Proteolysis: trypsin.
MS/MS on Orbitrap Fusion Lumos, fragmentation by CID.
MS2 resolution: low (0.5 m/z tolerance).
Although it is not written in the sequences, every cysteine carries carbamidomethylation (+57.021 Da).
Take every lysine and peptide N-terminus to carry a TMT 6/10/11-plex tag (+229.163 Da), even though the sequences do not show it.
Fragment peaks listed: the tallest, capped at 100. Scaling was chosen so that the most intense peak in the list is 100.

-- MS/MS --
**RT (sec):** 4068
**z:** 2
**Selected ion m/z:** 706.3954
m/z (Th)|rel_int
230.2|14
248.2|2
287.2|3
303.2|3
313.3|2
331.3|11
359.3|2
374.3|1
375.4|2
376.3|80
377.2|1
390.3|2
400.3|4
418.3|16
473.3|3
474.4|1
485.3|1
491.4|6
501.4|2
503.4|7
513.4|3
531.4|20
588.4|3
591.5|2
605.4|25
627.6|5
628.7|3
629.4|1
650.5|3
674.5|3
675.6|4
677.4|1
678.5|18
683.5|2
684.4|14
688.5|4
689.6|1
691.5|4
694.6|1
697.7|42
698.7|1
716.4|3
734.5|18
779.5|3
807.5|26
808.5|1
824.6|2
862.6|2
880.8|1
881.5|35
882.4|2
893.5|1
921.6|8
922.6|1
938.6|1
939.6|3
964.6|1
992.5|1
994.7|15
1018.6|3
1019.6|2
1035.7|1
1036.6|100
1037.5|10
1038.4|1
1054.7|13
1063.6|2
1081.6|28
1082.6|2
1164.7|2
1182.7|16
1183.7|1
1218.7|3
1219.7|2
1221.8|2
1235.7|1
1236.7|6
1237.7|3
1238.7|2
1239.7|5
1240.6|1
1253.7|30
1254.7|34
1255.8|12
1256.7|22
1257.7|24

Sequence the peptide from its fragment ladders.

In neutral form, the 2+ precursor at m/z 706.3954 has a mass of 1410.776 Da.

y fragments, read from the C-terminus, starting with one water and one proton (19.018):
y1 376.3: +357.3 = K(+229.16)
y2 491.4: +115.1 = D
y3 605.4: +114.0 = N
y4 734.5: +129.1 = E
y5 881.5: +147.0 = F
y6 994.7: +113.2 = L/I
y7 1081.6: +86.9 = S
Remaining mass between the last y ion and MH+: 330.2 = T with the terminal +229.16

Series: b; read from: N-terminus; start: a proton (1.007):
b1 331.3: +330.3 = T with the terminal +229.16
b2 418.3: +87.0 = S
b3 531.4: +113.1 = L/I
b4 678.5: +147.1 = F
b5 807.5: +129.0 = E
b6 921.6: +114.1 = N
b7 1036.6: +115.0 = D
Subtracting water and the last b ion from MH+: 357.2 = K(+229.16)

Match = TSLFENDK, mass (calc.) = 1410.776 Da. The steps do not tell L from I, so the letters chosen there are not shown by the ladders.

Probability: 0.99
Annotated peaks: a1 at 303.2, b1 at 331.3, y1-NH3 at 359.3, y1 at 376.3, y1 iso1 at 377.2, a2 at 390.3, b2-H2O at 400.3, b2 at 418.3, y2-H2O at 473.3, y2 at 491.4, a3 at 503.4, b3-H2O at 513.4, b3 at 531.4, y3-NH3 at 588.4, y3 at 605.4, a4 at 650.5, b4 at 678.5, parent-H2O++ at 697.7, y4-H2O at 716.4, y4 at 734.5, a5 at 779.5, b5 at 807.5, b5 iso1 at 808.5, y5 at 881.5, y5 iso1 at 882.4, b6 at 921.6, b6 iso1 at 922.6, y6 at 994.7, b7-H2O at 1018.6, b7 at 1036.6, b7 iso1 at 1037.5, y7 at 1081.6, y7 iso1 at 1082.6